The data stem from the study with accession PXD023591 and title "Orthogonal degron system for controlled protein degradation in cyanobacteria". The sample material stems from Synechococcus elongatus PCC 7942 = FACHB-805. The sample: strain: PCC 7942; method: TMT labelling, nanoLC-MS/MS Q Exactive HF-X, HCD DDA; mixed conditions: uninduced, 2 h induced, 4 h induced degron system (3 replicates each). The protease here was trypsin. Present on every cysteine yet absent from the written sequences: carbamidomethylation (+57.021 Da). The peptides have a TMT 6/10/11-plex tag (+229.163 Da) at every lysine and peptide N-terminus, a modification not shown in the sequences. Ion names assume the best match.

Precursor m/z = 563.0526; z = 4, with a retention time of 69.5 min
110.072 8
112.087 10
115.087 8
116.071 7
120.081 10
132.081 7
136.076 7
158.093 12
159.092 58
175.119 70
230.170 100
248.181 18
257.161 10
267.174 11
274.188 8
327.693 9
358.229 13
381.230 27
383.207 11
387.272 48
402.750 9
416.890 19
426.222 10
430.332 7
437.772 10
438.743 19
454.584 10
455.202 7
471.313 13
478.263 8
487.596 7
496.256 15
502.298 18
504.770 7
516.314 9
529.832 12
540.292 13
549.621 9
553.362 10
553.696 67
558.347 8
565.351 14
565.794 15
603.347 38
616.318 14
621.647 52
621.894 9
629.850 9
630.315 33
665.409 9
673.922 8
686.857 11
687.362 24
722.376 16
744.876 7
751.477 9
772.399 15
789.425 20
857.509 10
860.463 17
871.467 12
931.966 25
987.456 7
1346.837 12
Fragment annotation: y1 +R at 175.119, y2 +V at 274.188, y3 +L at 387.272, y4 +D at 502.298, y5 +T at 603.347, y6 +W at 789.425, y7 +A at 860.463, y10++ +REI at 629.850, y11++ +D at 687.362, y12++ +D at 744.876, b2++ +FR at 267.174, b4++ +ID at 381.230, b5++ +D at 438.743, b6++ +D at 496.256, b7+++ +R at 383.207, b8+++ +E at 426.222, b10+++ +IA at 487.596, b11+++ +W at 549.621, b13++ +TD at 931.966, b13+++ at 621.647, y1-NH3 at 158.093, y2-NH3 at 257.161, y6-NH3 at 772.399, b2-NH3 at 516.314, b7-NH3++ at 565.794, b8-NH3++ at 630.315, b9-NH3++ at 686.857, b10-NH3++ at 722.376, imm(R-NH3) at 112.087, imm(F) at 120.081, imm(W) at 159.092, cleaved tag at 230.170
Best hit: FRIDDDREIAWTDLVR
Est. probability: 99%
Not ruled out: none
Modifications: only the fixed ones
Monoisotopic mass: 2248.1803 Da
Mass error: +0.4 ppm
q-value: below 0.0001
Order not shown by the fragments: F1-R2, I3-D4